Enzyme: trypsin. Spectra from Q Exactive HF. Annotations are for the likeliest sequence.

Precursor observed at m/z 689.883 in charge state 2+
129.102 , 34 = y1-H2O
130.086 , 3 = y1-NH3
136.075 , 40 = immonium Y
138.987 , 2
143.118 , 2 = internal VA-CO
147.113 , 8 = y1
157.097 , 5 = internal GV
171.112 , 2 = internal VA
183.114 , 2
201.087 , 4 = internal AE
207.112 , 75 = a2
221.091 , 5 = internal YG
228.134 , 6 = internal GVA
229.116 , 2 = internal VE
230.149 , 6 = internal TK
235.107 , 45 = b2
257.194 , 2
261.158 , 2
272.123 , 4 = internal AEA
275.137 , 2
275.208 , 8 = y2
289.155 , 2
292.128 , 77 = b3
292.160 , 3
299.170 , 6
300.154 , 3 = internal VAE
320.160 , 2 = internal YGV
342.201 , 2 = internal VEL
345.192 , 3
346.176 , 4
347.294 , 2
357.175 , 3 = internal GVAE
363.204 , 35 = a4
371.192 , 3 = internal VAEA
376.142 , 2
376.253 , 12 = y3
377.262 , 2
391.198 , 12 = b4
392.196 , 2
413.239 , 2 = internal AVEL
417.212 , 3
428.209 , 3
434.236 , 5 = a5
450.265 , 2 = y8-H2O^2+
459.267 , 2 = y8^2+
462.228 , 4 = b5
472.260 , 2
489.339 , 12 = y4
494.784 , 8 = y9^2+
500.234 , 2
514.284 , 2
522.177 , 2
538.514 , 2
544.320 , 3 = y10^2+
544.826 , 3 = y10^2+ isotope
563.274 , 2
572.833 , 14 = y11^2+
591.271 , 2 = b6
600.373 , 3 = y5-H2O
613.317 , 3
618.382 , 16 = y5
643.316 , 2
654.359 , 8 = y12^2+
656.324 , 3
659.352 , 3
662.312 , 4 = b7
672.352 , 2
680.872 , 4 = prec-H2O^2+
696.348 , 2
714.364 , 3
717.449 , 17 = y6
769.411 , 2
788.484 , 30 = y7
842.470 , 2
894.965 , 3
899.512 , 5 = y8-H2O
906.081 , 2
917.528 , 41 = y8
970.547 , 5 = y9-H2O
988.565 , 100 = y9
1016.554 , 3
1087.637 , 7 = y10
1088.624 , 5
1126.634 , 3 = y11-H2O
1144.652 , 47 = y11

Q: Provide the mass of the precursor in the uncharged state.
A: M = (m/z − 1.00728) × 2 = 1377.751 Da.

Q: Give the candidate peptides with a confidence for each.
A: AYGVAEAVELTKK 0.99

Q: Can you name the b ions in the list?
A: b2, b3, b4, b5, b6 and b7.

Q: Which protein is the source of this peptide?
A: Large ribosomal subunit protein uL1 (rplA, A0ABM5M3P5), residues 20 to 32.

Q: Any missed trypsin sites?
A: Count: 1. Location: after K12.

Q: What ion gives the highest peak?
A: For m/z 988.565, the assignment is y9: the last 9 residues (AEAVELTKK), charge 1+.